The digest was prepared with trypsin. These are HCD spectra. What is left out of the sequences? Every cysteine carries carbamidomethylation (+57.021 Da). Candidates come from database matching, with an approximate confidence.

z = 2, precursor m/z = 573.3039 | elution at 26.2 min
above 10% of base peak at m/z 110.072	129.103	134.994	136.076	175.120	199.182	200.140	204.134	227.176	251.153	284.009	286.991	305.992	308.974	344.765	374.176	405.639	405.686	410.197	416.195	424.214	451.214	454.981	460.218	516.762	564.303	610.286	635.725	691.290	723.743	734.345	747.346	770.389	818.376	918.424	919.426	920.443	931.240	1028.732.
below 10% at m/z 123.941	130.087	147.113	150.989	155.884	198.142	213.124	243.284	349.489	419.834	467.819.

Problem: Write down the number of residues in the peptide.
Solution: Number of residues: 11.

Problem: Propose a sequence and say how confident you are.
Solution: {"LLTAHGQ[+0.9840]GYGK": "near certain"}

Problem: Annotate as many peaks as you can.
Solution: [(147.113, "y1"), (204.134, "y2"), (424.214, "y4"), (610.286, "y6"), (747.346, "y7"), (374.176, "y7^2"), (818.376, "y8"), (919.426, "y9"), (460.218, "y9^2"), (516.762, "y10^2"), (227.176, "b2"), (129.103, "y1-H2O"), (130.087, "y1-NH3"), (451.214, "y9-H2O^2"), (199.182, "a2"), (564.303, "parent-H2O^2"), (110.072, "immonium H"), (136.076, "immonium Y")]

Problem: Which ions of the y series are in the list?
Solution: y1, y2, y4, y6, y7, y8, y9 and y10.

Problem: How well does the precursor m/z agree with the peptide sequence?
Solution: The theoretical value, m/z 573.3011, yields a relative error of +4.9 ppm.

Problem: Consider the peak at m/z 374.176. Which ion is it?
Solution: m/z 374.176 is assigned as y7^2, that is, the last 7 residues (HGQGYGK), charge 2+.

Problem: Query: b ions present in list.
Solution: b2.